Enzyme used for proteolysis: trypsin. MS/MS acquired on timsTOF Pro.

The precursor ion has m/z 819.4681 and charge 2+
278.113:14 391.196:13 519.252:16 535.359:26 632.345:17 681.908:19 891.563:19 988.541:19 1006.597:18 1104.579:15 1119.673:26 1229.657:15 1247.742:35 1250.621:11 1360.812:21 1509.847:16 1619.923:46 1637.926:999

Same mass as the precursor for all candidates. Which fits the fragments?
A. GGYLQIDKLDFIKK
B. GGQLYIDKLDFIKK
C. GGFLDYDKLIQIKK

Chosen: A (GGYLQIDKLDFIKK).

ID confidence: almost certain, 99%
What each peak is:
* 278.113 = b3
* 391.196 = b4
* 519.252 = b5
* 535.359 = y4
* 632.345 = b6
* 891.563 = y7
* 988.541 = b9
* 1006.597 = y8
* 1119.673 = y9
* 1247.742 = y10
* 1250.621 = b11
* 1360.812 = y11
* 1637.926 = precursor